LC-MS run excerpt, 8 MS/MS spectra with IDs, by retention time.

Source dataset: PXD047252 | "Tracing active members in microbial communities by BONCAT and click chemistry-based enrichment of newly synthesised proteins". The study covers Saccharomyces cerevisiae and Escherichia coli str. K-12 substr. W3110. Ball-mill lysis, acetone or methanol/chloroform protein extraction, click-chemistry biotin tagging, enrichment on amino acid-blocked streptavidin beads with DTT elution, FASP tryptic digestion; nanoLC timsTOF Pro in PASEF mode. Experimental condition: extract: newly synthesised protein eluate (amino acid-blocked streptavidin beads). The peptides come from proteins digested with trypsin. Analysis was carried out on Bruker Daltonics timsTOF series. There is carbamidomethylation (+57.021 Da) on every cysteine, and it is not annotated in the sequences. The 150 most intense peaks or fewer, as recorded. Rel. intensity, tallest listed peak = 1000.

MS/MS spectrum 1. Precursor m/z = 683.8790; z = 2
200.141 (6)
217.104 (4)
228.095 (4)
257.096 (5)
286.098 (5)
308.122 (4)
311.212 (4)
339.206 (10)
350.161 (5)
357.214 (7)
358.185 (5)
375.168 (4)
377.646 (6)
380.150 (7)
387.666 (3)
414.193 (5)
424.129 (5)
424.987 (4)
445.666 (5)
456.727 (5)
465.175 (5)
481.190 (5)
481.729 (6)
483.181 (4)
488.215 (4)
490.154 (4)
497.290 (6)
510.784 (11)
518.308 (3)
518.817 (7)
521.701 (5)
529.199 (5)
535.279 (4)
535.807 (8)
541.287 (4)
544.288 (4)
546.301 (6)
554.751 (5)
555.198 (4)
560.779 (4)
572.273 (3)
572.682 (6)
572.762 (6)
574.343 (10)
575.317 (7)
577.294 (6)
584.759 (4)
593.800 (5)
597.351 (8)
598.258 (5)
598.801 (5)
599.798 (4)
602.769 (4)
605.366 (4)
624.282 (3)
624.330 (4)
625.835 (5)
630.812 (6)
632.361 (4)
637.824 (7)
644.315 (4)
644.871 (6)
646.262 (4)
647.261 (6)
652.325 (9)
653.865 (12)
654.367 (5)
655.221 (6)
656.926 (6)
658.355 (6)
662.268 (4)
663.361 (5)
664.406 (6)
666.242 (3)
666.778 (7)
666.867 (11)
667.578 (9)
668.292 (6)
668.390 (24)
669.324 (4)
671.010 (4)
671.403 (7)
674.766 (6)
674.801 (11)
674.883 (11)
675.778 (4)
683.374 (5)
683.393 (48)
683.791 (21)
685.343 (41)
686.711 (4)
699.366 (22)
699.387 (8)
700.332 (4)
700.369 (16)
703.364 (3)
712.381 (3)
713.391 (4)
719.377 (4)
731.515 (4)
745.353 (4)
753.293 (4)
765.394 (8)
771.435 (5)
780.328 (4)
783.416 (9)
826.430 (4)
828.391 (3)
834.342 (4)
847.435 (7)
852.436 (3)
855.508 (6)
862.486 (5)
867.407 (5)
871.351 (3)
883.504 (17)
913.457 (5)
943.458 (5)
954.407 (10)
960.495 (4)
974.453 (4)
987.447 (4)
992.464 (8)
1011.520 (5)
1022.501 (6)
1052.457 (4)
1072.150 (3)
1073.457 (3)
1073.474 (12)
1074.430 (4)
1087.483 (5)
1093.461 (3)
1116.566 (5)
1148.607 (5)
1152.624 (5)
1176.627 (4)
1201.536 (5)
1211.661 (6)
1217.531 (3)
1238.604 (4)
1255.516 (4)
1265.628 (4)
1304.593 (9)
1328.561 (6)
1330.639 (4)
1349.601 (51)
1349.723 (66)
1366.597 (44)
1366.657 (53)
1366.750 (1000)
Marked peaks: b2 at 200.141 | y8++ at 456.727 | b9++ at 510.784 | b10++ at 546.301 | y10-H2O++ at 575.317 | y5 at 597.351 | y6 at 668.390 | precursor-H2O++ at 674.883 | b6 at 699.366 | b6 isotope at 700.369 | y7-H2O at 765.394 | y7 at 783.416 | a8 at 855.508 | b8 at 883.504 | y9 at 1011.520 | precursor at 1366.750
Best match: KARVEDALHATR
Conf.: high
Next best: none in contention
Precursor error: -3.1 ppm; Matched intensity: 54%; Bonds covered: 9 of 11; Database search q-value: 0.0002

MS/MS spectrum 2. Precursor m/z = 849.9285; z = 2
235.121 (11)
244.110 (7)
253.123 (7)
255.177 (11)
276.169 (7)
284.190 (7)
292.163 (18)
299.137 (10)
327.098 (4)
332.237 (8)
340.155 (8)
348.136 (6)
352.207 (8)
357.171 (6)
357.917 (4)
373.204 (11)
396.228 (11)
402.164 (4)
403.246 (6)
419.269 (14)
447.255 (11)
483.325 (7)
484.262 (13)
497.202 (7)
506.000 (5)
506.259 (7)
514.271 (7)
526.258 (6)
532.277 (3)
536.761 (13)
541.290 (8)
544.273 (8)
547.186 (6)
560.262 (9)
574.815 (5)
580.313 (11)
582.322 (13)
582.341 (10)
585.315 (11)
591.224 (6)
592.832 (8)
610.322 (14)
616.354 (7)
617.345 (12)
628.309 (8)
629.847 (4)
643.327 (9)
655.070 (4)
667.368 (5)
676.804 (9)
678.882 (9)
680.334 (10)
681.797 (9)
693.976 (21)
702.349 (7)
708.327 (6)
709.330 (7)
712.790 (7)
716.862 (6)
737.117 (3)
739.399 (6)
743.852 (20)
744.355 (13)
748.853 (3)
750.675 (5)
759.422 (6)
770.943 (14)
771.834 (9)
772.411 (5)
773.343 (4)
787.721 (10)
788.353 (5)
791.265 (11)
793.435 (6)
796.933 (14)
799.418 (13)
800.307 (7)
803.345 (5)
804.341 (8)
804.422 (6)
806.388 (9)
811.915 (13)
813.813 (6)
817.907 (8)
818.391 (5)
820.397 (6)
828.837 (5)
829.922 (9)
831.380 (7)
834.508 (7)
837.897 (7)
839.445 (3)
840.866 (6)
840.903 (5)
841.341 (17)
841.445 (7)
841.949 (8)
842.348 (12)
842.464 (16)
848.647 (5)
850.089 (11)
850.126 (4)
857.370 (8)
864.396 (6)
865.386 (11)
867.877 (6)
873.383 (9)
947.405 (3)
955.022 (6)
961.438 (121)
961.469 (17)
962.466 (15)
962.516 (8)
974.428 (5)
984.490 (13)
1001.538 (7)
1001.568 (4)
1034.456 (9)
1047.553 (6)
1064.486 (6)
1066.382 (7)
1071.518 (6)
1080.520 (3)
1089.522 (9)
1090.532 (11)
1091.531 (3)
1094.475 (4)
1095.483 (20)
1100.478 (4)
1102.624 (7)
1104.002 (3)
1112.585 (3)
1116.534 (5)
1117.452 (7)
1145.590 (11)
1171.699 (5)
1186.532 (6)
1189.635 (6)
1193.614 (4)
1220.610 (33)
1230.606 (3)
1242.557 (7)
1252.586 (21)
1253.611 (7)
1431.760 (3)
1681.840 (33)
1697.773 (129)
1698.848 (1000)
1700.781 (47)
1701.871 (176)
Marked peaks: y2 at 276.169 | b4 at 447.255 | y9-NH3++ at 536.761 | b5 at 610.322 | y11++ at 708.327 | y12++ at 743.852 | y12++ isotope at 744.355 | y8 at 961.438 | y9-H2O at 1071.518 | y10 at 1252.586 | precursor at 1698.848
Best match: VLAYYKPEGELCTR
Conf.: high
Next best: none in contention
Precursor error: -1.3 ppm; Matched intensity: 46%; Bonds covered: 6 of 13; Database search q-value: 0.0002

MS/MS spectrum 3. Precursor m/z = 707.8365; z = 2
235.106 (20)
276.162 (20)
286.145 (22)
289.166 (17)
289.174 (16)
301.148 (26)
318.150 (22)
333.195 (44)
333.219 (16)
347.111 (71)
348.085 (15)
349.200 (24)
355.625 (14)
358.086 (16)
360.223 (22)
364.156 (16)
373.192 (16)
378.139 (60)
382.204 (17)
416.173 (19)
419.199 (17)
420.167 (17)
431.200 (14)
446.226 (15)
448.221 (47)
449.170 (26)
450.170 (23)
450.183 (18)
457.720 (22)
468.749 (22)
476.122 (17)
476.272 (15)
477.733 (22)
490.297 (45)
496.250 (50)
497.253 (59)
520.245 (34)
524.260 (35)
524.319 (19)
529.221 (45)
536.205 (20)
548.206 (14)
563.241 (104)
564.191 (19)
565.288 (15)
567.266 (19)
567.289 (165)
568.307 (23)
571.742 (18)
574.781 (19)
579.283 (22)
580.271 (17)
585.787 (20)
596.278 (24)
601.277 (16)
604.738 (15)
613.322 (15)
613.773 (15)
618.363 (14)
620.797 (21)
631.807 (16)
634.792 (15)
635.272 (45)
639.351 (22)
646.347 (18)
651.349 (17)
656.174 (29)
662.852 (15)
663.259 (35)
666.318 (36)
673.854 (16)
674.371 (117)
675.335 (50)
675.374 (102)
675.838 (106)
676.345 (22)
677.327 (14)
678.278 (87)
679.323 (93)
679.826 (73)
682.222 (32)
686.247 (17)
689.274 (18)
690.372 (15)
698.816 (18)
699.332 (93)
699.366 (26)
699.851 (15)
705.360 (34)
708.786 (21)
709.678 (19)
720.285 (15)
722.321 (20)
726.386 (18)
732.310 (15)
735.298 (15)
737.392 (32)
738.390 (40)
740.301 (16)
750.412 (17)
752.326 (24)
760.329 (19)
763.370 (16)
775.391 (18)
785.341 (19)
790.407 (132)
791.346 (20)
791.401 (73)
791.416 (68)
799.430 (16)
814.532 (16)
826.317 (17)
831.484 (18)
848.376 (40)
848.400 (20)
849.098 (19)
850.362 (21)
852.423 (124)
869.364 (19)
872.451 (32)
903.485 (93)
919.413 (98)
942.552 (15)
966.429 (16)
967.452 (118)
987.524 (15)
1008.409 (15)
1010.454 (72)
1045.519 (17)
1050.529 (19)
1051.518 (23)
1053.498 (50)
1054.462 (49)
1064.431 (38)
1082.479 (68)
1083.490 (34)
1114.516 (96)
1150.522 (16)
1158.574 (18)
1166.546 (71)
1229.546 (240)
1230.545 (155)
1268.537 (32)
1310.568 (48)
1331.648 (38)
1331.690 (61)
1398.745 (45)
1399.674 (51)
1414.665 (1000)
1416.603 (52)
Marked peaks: b3 at 301.148 | y2 at 333.195 | b8-NH3++ at 416.173 | b4 at 448.221 | y3 at 496.250 | b5 at 563.241 | y4 at 567.289 | b11++ at 634.792 | b6 at 678.278 | y11++ at 679.323 | y11++ isotope at 679.826 | precursor-H2O++ at 698.816 | precursor-NH3++ at 699.332 | y6 at 737.392 | b8 at 848.376 | y7 at 852.423 | b9 at 919.413 | y8 at 967.452 | b10 at 1082.479 | b10 isotope at 1083.490 | y9 at 1114.516 | y10 at 1229.546 | y10 isotope at 1230.545 | b11 at 1268.537 | precursor at 1414.665
Best match: GKDFDDAVAYWK
Conf.: very high
Next best: none in contention
Precursor error: +1.4 ppm; Matched intensity: 44%; Bonds covered: 10 of 11; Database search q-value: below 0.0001
Further peaks fit a co-eluting peptide: FTDM[Oxidation]IDGQTITR, charge 2, m/z 707.33; its peaks: y4 at 490.297 | y6 at 675.374 | y7 at 790.407 | y8 at 903.485

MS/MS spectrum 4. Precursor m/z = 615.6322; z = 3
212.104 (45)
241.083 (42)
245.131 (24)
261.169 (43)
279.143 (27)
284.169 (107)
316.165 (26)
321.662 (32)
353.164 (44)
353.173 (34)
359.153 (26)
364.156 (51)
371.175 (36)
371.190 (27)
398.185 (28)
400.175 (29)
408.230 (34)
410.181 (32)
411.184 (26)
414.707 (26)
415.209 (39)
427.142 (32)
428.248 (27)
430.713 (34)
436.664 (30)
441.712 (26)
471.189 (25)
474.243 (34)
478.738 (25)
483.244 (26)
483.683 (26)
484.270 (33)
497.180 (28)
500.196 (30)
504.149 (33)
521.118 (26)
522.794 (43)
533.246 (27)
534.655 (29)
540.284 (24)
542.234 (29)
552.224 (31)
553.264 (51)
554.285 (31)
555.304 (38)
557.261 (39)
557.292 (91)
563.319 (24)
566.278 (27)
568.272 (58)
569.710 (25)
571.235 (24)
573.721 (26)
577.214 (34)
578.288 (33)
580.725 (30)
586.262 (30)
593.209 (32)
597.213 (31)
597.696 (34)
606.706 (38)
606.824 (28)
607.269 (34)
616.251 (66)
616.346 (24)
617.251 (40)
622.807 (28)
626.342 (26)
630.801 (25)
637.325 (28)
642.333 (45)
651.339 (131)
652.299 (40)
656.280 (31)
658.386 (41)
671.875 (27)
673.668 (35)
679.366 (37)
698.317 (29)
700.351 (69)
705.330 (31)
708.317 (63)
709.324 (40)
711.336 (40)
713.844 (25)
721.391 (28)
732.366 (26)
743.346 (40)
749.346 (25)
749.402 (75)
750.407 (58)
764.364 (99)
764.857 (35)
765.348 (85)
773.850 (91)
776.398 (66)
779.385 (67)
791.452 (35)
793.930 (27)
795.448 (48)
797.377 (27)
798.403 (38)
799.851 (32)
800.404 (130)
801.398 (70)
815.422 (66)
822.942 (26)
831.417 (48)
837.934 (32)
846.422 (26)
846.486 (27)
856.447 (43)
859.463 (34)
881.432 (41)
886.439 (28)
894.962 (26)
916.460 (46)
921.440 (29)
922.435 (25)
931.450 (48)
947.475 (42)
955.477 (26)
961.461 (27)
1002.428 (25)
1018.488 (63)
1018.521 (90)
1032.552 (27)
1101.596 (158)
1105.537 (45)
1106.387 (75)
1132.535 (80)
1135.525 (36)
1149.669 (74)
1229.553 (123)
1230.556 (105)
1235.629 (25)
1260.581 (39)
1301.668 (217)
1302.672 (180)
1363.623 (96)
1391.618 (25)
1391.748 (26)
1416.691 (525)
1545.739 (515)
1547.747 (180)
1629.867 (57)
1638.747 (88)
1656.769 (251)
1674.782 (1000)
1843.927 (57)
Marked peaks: y5++ at 279.143 | y2 at 284.169 | int. AEGL at 371.190 | y3-NH3 at 398.185 | y3 at 415.209 | y9++ at 522.794 | y5 at 557.292 | y11-H2O++ at 606.824 | y12-H2O++ at 642.333 | y12++ at 651.339 | y13-NH3++ at 700.351 | y14-H2O++ at 764.364 | y10 at 1101.596 | y12 at 1301.668 | y12 isotope at 1302.672 | y13 at 1416.691 | y14 at 1545.739 | y15-H2O at 1656.769 | y15 at 1674.782
Best match: GLEEDAEGLRAFAAMHK
Conf.: very high
Next best: none in contention
Precursor error: -7.5 ppm; Matched intensity: 40%; Bonds covered: 9 of 16; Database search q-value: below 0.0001

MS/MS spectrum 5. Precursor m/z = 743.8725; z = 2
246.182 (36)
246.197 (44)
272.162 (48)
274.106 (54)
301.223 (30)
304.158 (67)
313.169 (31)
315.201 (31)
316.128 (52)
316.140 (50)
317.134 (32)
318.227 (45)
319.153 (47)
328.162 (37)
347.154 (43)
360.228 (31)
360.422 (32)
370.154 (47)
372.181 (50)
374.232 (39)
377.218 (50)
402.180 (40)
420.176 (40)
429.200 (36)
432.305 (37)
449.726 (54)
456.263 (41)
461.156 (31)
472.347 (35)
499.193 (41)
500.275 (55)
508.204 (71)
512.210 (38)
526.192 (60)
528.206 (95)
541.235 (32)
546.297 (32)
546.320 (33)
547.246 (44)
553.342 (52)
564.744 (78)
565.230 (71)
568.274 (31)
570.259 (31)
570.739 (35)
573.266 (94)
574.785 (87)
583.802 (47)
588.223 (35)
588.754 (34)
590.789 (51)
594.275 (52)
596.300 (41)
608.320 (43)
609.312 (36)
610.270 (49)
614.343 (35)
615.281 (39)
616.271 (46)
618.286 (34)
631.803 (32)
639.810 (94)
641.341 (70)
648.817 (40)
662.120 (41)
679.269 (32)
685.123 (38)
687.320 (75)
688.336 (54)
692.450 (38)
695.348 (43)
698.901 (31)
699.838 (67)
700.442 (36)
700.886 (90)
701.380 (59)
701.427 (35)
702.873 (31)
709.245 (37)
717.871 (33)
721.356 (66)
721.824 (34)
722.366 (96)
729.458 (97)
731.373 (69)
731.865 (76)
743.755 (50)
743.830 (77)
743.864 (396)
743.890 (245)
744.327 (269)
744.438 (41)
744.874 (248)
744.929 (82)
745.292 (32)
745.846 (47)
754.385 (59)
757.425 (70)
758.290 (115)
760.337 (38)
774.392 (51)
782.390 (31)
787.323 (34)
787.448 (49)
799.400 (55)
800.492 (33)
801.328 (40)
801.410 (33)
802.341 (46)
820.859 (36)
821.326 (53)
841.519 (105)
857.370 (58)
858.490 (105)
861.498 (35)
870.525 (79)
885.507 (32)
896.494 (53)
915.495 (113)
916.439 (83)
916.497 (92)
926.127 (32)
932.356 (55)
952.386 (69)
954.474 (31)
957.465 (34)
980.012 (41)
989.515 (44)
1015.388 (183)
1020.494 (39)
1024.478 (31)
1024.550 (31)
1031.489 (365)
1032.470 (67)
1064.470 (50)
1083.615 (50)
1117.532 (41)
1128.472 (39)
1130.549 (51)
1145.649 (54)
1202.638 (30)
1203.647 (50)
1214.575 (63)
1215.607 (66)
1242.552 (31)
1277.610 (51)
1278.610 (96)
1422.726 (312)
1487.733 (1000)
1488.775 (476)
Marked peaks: y2 at 246.182 | y4 at 472.347 | b9-H2O++ at 499.193 | b9++ at 508.204 | b4 at 528.206 | b10++ at 564.744 | y7 at 729.458 | b6 at 758.290 | y8 at 858.490 | b9 at 1015.388 | b10 at 1128.472 | y11 at 1202.638
Best match: HM[Oxidation]GWTEAADLIVK
Conf.: high
Next best: none in contention
Precursor error: +1.2 ppm; Matched intensity: 9%; Bonds covered: 7 of 12; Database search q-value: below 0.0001

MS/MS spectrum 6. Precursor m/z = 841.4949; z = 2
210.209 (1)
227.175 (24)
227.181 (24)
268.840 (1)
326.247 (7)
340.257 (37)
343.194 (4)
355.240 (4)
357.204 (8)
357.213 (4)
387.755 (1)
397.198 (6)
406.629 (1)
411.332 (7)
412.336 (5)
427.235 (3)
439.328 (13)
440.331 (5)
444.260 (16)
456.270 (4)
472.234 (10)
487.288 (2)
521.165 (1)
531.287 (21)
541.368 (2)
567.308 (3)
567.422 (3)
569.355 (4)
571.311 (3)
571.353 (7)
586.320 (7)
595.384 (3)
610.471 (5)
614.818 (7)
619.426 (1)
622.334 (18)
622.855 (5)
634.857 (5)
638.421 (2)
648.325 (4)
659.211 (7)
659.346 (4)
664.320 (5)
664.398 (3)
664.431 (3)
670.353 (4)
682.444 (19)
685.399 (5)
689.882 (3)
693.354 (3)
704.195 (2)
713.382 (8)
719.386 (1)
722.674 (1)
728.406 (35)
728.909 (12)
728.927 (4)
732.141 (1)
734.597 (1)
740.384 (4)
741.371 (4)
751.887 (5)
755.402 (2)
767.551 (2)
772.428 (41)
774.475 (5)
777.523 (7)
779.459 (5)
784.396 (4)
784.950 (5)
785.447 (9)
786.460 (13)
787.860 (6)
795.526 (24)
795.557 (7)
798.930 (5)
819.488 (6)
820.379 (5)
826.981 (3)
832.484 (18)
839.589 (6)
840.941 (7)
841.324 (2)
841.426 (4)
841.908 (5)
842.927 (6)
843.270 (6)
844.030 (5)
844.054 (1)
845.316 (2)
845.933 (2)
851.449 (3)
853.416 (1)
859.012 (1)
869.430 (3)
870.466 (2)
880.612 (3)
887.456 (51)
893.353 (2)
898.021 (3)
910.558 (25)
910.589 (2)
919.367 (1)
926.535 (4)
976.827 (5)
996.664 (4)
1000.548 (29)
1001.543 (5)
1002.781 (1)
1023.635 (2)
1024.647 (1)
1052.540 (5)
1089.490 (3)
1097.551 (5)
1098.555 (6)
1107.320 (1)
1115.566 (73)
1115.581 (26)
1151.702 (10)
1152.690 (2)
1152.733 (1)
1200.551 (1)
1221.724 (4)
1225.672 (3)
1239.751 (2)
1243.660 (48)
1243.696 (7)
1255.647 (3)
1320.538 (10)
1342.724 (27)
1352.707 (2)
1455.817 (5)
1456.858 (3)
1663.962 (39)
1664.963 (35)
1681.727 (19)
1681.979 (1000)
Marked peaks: b2 at 227.175 | b3 at 340.257 | int. VKD at 343.194 | int. KDI at 357.213 | a4 at 411.332 | y4-NH3 at 427.235 | b4 at 439.328 | b4 isotope at 440.331 | y4 at 444.260 | y5 at 531.287 | b5 at 567.422 | y11++ at 622.334 | y6 at 659.346 | b6-H2O at 664.431 | b6 at 682.444 | y13++ at 728.406 | y13++ isotope at 728.909 | y7-NH3 at 755.402 | y7 at 772.428 | b7-H2O at 777.523 | y14++ at 784.950 | b7 at 795.526 | precursor-H2O++ at 832.484 | y8 at 887.456 | b8 at 910.558 | y9 at 1000.548 | y9 isotope at 1001.543 | b9 at 1023.635 | b9 isotope at 1024.647 | y10-H2O at 1097.551 | y10-NH3 at 1098.555 | y10 at 1115.566 | b10 at 1151.702 | b11-NH3 at 1221.724 | y11 at 1243.660 | y12 at 1342.724 | y13 at 1455.817 | precursor at 1681.979
Best match: LLLVKDIDIQSPTAR
Conf.: very high
Next best: none in contention
Precursor error: -1.3 ppm; Matched intensity: 76%; Bonds covered: 11 of 14; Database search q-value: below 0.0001

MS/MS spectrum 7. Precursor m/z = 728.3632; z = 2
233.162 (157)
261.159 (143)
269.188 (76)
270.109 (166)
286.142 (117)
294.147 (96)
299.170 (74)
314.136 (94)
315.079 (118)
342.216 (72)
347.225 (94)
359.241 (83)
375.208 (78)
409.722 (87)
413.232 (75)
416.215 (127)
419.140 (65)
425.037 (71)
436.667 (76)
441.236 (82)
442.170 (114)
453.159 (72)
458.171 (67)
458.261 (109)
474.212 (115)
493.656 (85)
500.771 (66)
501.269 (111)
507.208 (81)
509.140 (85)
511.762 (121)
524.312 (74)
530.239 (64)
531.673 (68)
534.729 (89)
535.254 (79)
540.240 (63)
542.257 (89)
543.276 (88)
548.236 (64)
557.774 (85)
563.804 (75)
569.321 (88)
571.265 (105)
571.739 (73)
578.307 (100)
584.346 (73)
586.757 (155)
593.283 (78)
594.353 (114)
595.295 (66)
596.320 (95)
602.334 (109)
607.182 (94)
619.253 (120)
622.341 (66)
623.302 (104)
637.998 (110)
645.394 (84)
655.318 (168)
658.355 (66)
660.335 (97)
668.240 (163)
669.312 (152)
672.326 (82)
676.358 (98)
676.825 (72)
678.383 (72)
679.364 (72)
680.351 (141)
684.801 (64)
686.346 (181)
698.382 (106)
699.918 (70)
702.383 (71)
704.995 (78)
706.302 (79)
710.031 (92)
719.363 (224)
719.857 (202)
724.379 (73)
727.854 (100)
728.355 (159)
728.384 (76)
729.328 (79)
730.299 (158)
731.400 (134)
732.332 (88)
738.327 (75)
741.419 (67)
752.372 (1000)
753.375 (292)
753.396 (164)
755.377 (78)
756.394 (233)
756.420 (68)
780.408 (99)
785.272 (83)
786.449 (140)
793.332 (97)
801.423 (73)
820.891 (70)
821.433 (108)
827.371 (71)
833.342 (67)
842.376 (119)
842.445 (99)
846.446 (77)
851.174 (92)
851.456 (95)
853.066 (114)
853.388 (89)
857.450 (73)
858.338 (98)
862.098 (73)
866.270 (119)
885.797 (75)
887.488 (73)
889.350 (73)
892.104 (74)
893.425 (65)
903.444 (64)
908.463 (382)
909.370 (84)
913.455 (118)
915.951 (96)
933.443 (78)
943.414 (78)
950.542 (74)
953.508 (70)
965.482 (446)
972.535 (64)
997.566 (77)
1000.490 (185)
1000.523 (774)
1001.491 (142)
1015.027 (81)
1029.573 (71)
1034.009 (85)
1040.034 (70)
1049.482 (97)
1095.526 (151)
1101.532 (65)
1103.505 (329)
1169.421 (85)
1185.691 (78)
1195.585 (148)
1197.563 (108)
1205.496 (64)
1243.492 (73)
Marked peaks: a2 at 233.162 | b2 at 261.159 | y5 at 655.318 | b7-H2O at 686.346 | precursor-H2O++ at 719.363 | y6 at 752.372 | y6 isotope at 753.375 | y8 at 908.463 | y9 at 965.482
Best match: FLTEGGVPFTMTR
Conf.: very high
Next best: none in contention
Precursor error: -7.5 ppm; Matched intensity: 17%; Bonds covered: 5 of 12; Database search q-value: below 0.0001

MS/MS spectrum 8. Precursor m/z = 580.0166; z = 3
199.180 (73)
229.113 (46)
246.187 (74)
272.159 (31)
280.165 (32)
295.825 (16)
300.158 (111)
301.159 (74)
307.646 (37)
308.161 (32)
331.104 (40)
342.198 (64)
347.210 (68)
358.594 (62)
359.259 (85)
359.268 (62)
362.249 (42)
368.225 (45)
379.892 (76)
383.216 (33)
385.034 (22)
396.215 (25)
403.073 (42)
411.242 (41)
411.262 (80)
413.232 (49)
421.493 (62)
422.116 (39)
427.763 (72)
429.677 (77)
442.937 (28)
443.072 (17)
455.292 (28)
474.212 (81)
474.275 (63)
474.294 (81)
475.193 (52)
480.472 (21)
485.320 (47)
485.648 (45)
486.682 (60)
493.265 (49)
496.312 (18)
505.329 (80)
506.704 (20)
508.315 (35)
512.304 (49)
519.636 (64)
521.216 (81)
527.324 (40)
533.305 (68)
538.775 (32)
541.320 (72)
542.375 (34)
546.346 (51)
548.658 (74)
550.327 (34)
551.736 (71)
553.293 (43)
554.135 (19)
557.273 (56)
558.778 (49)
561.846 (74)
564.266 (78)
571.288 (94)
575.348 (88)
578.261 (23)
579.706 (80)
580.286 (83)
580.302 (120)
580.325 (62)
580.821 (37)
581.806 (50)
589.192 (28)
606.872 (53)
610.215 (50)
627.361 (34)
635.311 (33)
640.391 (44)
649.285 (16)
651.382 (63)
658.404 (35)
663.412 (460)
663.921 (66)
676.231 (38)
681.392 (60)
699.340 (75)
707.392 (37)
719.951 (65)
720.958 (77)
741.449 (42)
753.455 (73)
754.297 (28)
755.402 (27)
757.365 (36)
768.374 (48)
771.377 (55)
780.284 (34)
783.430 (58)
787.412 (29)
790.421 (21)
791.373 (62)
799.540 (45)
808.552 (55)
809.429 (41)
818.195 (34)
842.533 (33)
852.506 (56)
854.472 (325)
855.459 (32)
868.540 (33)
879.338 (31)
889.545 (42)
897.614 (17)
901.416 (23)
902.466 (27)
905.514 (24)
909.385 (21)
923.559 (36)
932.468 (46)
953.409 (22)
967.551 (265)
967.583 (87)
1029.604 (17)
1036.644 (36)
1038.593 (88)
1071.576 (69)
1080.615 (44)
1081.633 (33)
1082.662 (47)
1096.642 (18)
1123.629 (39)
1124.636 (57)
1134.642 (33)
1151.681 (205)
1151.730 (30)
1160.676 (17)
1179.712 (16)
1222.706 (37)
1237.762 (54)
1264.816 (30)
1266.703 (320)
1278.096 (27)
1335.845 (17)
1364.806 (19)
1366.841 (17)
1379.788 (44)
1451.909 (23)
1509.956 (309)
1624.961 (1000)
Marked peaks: a3 at 272.159 | b3 at 300.158 | y3 at 359.268 | b4 at 413.232 | y4 at 474.294 | b5-H2O at 508.315 | y11++ at 606.872 | y6-H2O at 640.391 | y6 at 658.404 | y12++ at 663.412 | b13-H2O++ at 681.392 | y13++ at 719.951 | y8 at 842.533 | y10-NH3 at 1096.642 | b11-NH3 at 1134.642 | b11 at 1151.681 | b13 at 1379.788 | y14 at 1509.956 | y15 at 1624.961
Best match: IDAILVDRLAALDLVK
Conf.: very high
Next best: none in contention
Precursor error: -6.9 ppm; Matched intensity: 28%; Bonds covered: 10 of 15; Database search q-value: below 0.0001